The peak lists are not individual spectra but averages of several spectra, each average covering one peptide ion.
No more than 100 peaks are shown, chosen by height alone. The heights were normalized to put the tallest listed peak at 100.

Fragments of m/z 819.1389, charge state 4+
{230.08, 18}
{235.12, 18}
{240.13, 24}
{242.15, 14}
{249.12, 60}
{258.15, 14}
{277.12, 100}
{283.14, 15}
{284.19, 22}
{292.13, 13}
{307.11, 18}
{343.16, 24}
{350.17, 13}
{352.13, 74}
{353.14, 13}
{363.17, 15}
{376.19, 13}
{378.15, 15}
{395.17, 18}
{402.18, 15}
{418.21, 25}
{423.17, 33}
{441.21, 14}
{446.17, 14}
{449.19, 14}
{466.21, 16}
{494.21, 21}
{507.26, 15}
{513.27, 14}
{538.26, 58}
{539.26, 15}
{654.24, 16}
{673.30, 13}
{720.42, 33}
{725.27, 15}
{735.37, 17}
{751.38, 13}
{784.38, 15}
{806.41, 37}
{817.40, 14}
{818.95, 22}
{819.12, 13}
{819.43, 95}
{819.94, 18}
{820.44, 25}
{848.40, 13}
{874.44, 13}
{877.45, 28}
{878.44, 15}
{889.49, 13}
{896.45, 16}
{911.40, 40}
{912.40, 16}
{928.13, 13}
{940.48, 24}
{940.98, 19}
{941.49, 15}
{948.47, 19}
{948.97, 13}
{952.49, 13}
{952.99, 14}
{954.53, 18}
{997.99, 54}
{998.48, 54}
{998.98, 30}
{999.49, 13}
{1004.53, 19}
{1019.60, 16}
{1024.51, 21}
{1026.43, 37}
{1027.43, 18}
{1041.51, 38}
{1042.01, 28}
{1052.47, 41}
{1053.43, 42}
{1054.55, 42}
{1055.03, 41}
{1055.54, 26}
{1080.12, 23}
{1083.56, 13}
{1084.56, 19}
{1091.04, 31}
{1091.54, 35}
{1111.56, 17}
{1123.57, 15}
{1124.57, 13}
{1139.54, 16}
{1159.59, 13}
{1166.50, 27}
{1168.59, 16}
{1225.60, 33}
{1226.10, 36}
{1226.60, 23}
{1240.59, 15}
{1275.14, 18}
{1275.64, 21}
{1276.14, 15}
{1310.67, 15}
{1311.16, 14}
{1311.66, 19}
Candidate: YGMAAC(cam)AVDNLIDALQGKVEKN(deam)C(cam)VNPHVAD (near certain, 98%)
Modifications: carbamidomethylation on C6, deamidation on N22 and carbamidomethylation on C23
Share of listed intensity explained: 45%
Protein match: Glyoxylate/hydroxypyruvate reductase B (ghrB, P37666)
Protein positions: 295-324
Species: Escherichia coli
Stretches of unproven order: Y1-M3, D9-N10, A14-L15, G17-K21, V24-N25, H27-D30
Fragment assignments: 343.16 int. DNL, 352.13 b3, 353.14 b3 isotope, 376.19 y7++, 395.17 a4, 402.18 int. AC(cam)AV, 423.17 b4, 441.21 y4, 446.17 int. C(cam)AVD, 466.21 a5, 494.21 b5, 538.26 y5, 539.26 y5 isotope, 654.24 b6, 725.27 b7, 751.38 y7, 784.38 y14++, 817.40 y22+++, 848.40 y15++, 896.45 y16-NH3++, 911.40 y8, 912.40 y8 isotope, 940.48 y17++, 940.98 y17++ isotope, 941.49 y17++ 2nd isotope, 997.99 y18++, 998.48 y18++ isotope, 998.98 y18++ 2nd isotope, 999.49 y18++ 3rd isotope, 1026.43 y9, 1027.43 y9 isotope, 1053.43 b10, 1054.55 y19++, 1159.59 y21-NH3++, 1166.50 b11, 1225.60 y22++, 1226.10 y22++ isotope, 1226.60 y22++ 2nd isotope, 1275.14 y23++, 1275.64 y23++ isotope, 1276.14 y23++ 2nd isotope, 1310.67 y24++, 1311.16 y24++ isotope, 1311.66 y24++ 2nd isotope

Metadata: The sample under study is from Escherichia coli. Fragmentation: HCD.